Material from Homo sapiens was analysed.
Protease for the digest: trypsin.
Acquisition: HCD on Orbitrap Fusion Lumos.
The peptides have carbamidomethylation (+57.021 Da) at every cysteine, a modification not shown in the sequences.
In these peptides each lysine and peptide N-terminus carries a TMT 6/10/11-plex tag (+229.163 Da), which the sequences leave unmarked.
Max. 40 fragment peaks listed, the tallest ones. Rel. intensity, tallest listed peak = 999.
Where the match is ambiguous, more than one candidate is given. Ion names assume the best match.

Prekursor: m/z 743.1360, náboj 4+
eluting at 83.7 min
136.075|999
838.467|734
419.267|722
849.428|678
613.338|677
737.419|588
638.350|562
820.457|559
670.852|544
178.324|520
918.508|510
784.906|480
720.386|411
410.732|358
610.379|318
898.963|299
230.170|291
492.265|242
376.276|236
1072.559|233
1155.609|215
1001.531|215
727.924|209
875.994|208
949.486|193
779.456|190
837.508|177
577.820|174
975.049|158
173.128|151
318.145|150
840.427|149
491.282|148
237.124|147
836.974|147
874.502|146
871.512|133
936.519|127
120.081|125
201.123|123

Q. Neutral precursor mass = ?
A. Using (m/z − 1.00728) × 4, the mass is 2968.515 Da.

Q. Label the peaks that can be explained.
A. 376.276 y1 | 419.267 y5^2+ | 577.820 y8^2+ | 613.338 y9^2+ | 670.852 y10^2+ | 720.386 y11^2+ | 784.906 y12^2+ | 849.428 y13^2+ | 898.963 y14^2+ | 949.486 y15^2+ | 491.282 b3 | 638.350 b4 | 737.419 b5 | 838.467 b6 | 1001.531 b7 | 1072.559 b8 | 840.427 y13-H2O^2+ | 820.457 b6-H2O | 1155.609 b9-H2O | 173.128 int. VT-CO | 201.123 int. VT | 120.081 Imm-F | 136.075 Imm-Y | 230.170 whole tag

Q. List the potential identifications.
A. GFGFVTYATVEEVDAAMN(deam)ARPHK
Conf.: 98%
Alternatives: none

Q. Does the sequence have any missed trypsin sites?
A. Missed cleavages: none.